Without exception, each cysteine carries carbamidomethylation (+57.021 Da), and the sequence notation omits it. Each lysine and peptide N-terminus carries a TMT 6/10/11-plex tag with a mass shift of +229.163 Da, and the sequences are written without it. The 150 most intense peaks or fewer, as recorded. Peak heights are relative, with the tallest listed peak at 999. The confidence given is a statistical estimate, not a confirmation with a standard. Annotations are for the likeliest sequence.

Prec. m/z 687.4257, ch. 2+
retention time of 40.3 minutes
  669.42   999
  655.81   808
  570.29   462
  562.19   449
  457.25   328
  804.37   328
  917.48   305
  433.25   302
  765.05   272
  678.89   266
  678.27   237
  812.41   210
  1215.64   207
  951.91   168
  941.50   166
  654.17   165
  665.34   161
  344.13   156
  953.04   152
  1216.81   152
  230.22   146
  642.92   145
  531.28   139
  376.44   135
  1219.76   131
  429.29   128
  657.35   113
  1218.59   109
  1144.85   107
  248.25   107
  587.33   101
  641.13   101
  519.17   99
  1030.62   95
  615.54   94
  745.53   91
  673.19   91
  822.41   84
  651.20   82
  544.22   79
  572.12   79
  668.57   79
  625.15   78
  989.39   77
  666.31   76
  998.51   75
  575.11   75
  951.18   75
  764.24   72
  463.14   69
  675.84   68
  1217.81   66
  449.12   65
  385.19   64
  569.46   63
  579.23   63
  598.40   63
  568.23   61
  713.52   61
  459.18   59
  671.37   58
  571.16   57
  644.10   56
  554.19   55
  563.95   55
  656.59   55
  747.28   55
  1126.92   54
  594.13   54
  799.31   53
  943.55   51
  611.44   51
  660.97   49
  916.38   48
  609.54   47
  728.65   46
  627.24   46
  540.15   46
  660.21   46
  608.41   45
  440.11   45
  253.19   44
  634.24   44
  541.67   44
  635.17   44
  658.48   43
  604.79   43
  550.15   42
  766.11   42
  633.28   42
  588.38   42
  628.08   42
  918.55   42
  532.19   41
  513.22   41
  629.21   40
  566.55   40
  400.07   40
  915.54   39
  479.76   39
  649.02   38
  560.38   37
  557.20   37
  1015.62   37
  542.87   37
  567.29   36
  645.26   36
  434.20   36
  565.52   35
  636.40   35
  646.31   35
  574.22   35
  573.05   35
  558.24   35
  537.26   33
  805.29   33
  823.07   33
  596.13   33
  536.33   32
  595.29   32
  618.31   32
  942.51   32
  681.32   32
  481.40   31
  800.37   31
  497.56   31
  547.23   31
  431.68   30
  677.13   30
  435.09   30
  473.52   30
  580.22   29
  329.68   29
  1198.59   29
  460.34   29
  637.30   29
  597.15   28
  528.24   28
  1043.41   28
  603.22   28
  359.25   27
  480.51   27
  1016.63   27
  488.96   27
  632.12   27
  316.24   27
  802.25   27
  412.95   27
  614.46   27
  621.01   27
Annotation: 316.24: a1, 344.13: b1, 429.29: a2, 433.25: y2, 434.20: y2 13C, 440.11: b2-NH3, 457.25: b2, 544.22: y3-H2O, 562.19: y3, 570.29: b3, 571.16: b3 13C, 665.34: b4-H2O, 678.27: precursor-H2O++, 804.37: y5, 805.29: y5 13C, 812.41: b5, 917.48: y6, 918.55: y6 13C, 941.50: b6, 942.51: b6 13C, 998.51: b7, 1030.62: y7
Rank 1: NIILEEGK
ID confidence: leaning, 65%
Alternatives: something unlisted (doubtful, 35%)

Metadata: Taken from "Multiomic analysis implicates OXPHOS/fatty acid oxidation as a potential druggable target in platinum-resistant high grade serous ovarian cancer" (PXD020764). The sample was obtained from Homo sapiens. Paired high grade serous ovarian cancer cell lines taken from three patients before and after acquiring platinum resistance were treated with carboplatin (8 and 24 hours) or vehicle, in biological triplicate, and profiled by multiomics to find pathways linked to resistance. These runs are the acetylome of the cell lines, multiplexed as six TMT-10plex groups, each with a pooled bridge channel. Sample conditions: material: cells; health: high grade serous ovarian cancer; extract: acetyl-lysine peptide enrichment (acetylome); multiplexed conditions: cell line pairs (platinum-sensitive and resistant), carboplatin 8 h, 24 h or vehicle, plus bridge channel. Proteins were subjected to digestion with trypsin. Data were collected with CID fragmentation on Orbitrap Fusion. Low-resolution MS/MS; allow 0.5 m/z on fragment masses.